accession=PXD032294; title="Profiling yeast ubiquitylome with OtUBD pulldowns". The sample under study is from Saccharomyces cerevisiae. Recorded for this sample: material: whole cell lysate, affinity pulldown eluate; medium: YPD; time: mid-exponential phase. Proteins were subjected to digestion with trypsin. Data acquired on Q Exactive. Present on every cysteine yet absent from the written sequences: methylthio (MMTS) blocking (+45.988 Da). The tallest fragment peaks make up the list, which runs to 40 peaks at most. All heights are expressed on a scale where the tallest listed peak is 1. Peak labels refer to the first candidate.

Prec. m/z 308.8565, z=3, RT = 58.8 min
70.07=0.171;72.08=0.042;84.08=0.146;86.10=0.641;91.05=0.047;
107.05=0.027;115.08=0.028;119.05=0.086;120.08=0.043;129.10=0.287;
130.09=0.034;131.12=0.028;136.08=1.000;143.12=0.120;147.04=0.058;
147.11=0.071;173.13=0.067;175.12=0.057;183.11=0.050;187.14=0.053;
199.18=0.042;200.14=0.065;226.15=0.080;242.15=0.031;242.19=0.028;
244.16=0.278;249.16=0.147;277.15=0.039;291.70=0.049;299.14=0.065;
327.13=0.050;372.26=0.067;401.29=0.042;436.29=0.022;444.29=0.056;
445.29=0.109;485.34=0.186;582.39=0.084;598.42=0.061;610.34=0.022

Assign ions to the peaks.
70.07 = immonium P, 84.08 = immonium K-NH3, 86.10 = immonium L/I, 129.10 = y1-H2O, 130.09 = y1-NH3, 136.08 = immonium Y, 147.11 = y1, 226.15 = y2-H2O, 242.19 = internal IK, 244.16 = y2, 249.16 = internal YL-CO, 277.15 = internal YL, 299.14 = a2, 327.13 = b2, 372.26 = y3, 485.34 = y4, 598.42 = y5

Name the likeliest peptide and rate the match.
YYLIKPK 90%; alternatively YYLLKPK 5%

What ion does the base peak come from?
m/z 136.08 is assigned as immonium Y, that is, the immonium ion of tyrosine.

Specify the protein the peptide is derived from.
Mitochondrial import inner membrane translocase subunit TIM21 (TIM21, P53220), residues 213 to 219; number of other genes with the same peptide: 1.